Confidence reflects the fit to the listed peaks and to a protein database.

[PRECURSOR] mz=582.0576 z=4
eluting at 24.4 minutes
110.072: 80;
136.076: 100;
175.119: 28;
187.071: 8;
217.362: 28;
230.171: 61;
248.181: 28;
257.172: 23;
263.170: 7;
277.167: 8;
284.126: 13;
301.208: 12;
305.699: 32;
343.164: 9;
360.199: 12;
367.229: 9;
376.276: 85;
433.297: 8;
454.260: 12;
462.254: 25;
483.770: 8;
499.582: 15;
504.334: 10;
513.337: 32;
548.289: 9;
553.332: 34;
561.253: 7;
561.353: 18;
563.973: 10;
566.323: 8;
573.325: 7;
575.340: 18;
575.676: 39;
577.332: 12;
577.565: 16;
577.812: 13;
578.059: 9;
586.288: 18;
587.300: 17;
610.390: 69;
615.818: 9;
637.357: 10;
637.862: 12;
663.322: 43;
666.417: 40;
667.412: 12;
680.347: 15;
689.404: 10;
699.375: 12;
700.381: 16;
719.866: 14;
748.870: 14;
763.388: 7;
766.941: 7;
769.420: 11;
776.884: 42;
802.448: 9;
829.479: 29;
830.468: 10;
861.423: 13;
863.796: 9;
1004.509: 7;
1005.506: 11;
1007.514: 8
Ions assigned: y1 +K[+229.1629] (376.276), y2 +H (513.337), y2^2 (257.172), y3 +P (610.390), y3^2 (305.699), y8^2 (615.818), y9^2 +E (680.347), y10^2 +H (748.870), y10^3 (499.582), b1 +[+229.1629]-H (367.229), b2 +S (454.260), b3 +V (553.332), b3^2 (277.167), b4 +I (666.417), b5 +Y (829.479), b6^2 +H (483.770), b7^2 +E (548.289), b9^2 +DD (663.322), b10^2 +I (719.866), b11^2 +N (776.884), precursor-18^4 (577.565), DIN internal (343.164), imm(H) (110.072), imm(Y) (136.076), cleaved tag (230.171), precursor-18^4 13C (577.812), precursor-18^4 13C2 (578.059)
Plausible peptides:
1) [+229.1629]-HSVIYHEDDINYPHK[+229.1629] (prob. 0.99)
Formula: C100[13C]8H159N25[15N]2O30
Precursor error: +2.5 ppm
Explained intensity: 63%
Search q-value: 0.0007
From protein: Disintegrin and metalloproteinase domain-containing protein 10 (Adam10, Q10743)
Protein positions: 152-166
Species: Rattus norvegicus
Precursor neutral mass: 2324.201 Da
Order taken from the database: none

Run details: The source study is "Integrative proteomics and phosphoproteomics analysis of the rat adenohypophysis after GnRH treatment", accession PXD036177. Sample species: Rattus norvegicus. Sample conditions: material: adenohypophysis; multiplexed conditions: negative control and GnRH (gonadorelin) treated. The protein sample was treated with trypsin for digestion. Fragment spectra were generated by HCD and measured on Q Exactive HF.